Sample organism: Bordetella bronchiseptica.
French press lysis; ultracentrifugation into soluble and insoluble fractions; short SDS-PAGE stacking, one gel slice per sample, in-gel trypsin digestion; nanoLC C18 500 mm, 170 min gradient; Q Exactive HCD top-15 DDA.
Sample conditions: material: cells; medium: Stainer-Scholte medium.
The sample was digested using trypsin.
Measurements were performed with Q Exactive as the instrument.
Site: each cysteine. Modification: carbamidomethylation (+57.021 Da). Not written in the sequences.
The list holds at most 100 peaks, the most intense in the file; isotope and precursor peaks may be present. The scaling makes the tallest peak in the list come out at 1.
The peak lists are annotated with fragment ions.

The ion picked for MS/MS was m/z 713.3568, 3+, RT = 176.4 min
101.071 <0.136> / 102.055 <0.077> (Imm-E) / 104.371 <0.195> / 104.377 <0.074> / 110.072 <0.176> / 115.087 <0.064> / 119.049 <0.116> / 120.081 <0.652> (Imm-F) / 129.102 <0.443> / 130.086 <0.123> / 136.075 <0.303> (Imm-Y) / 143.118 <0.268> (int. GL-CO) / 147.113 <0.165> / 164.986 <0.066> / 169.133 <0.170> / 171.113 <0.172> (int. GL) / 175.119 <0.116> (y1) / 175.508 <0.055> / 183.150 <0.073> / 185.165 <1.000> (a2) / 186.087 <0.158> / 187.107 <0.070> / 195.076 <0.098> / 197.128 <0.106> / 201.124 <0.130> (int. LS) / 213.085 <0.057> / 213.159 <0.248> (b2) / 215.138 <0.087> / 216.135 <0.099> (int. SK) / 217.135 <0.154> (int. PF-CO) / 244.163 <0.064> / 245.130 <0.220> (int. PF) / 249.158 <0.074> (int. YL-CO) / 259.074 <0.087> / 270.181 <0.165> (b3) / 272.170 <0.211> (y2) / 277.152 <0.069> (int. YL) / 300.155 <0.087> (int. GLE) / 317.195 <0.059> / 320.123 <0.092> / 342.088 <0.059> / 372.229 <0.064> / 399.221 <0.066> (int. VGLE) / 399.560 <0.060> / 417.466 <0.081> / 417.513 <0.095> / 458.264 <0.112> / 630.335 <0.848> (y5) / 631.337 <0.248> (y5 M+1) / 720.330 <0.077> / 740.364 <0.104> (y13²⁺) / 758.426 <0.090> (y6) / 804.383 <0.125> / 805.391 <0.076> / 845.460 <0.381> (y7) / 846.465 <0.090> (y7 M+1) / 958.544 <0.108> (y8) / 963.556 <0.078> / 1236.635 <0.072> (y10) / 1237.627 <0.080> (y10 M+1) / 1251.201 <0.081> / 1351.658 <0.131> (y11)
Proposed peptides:
1) IVGLEM[+15.9949]GADDYLSKPFNPR, firm
PTMs: oxidation on M6
Formula: C95H148N24O30S
Monoisotopic mass: 2137.0514 Da
Precursor error: -1.3 ppm
Explained intensity: 63%
Backbone bonds with an ion: 11 of 18
Source protein: Transcriptional regulatory protein OmpR (ompR_1, A0ABR4RLF6)
Location: 97-115
Protein's organism: Bordetella bronchiseptica
Measured neutral mass: 2137.049 Da
Stretches of unproven order: I1-V2, L4-M6, G7-A8, D10-Y11, P15-N17